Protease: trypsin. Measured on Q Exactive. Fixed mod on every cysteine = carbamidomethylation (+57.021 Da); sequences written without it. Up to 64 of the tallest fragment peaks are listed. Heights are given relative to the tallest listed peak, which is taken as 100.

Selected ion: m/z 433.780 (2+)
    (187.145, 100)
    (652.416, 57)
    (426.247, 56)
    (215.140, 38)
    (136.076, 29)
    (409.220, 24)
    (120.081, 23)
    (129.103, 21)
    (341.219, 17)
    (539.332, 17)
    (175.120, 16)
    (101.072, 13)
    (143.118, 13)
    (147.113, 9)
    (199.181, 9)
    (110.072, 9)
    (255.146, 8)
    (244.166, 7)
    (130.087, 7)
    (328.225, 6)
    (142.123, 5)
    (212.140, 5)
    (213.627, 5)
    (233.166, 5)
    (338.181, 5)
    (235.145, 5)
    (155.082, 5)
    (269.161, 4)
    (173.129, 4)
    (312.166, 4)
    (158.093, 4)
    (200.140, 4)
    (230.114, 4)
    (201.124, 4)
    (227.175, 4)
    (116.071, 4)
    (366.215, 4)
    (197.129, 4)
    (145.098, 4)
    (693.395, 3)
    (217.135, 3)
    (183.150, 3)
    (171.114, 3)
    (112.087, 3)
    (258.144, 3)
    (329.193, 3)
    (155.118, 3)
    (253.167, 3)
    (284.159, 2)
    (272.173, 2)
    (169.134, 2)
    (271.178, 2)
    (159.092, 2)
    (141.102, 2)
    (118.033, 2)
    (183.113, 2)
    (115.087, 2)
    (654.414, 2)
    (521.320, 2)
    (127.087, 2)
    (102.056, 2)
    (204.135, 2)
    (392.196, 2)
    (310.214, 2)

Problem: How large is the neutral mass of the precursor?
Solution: The value is 865.545 Da, the product of (m/z − 1.00728) and 2.

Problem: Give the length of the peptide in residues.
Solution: The peptide is 8 residues long.

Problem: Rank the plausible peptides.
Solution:
  TIIIPGPR (90%)

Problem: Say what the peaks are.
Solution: imm(R-NH3) at 112.087 | internal PG-CO at 127.087 | internal PG at 155.082 | y1-NH3 at 158.093 | y1 at 175.120 | a2 at 187.145 | b2-H2O at 197.129 | internal II-CO at 199.181 | y4(2+) at 213.627 | b2 at 215.140 | internal II at 227.175 | y2-NH3 at 255.146 | y2 at 272.173 | b3-H2O at 310.214 | y3-NH3 at 312.166 | b3 at 328.225 | y3 at 329.193 | y4-NH3 at 409.220 | y4 at 426.247 | y5 at 539.332 | y6 at 652.416

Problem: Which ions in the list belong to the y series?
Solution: y1, y2, y3, y4, y5 and y6.